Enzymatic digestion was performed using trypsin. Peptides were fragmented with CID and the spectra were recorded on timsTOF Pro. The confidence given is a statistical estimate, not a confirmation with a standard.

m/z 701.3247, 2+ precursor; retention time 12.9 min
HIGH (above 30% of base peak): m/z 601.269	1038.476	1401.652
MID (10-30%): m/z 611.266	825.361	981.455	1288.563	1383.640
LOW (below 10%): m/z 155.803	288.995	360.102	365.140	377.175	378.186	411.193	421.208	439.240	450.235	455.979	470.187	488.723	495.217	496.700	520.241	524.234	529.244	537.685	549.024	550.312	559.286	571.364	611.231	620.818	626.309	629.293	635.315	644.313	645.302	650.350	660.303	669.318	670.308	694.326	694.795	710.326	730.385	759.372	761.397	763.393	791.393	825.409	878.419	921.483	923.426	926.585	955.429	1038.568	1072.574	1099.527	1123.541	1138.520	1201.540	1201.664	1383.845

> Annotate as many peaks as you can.
421.21: b4
524.23: y4
559.29: b6-H2O
601.27: y11++
611.27: y5
626.31: b12-NH3++
710.33: y6
763.39: a8
791.39: b8
825.36: y7
878.42: b9
981.46: y9
1038.48: y10
1201.54: y11
1288.56: y12
1401.65: precursor

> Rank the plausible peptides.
{"LSYGGVDVSDKFD": 0.99}

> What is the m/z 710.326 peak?
Identity of m/z 710.326: y6 - the last 6 residues (VSDKFD), charge 1+.

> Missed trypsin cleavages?
1 left uncut: after K11.

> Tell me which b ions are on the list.
b4, b8 and b9.